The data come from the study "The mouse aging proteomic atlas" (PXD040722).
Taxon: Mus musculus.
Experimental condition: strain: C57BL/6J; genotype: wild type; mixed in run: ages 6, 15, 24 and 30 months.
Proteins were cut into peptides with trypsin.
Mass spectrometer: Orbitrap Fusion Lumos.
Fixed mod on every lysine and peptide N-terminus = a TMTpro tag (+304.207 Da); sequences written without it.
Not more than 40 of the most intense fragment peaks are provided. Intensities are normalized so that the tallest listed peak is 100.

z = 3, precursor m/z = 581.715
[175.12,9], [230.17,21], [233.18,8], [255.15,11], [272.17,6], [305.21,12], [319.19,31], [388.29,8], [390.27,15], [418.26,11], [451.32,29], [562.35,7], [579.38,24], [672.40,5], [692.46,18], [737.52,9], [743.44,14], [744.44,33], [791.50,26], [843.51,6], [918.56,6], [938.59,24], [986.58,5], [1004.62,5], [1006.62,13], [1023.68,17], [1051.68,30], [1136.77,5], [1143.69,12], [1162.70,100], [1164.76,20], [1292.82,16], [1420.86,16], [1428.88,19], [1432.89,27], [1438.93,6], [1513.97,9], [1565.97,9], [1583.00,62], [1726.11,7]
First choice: KSNLLQK, near certain
PTMs: only the fixed ones
Calculated monoisotopic mass: 1742.1236 Da
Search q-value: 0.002
Taxon: Mus musculus
Neutral mass: 1742.123 Da
Stretches of unproven order: S2-N3
Interpreted peaks:
  305.21 tag ion
  451.32 y1
  562.35 y2-NH3
  579.38 y2
  692.46 y3
  737.52 b1
  938.59 b3
  1006.62 y6
  1023.68 a4
  1051.68 b4
  1136.77 a5
  1164.76 b5
  1292.82 b6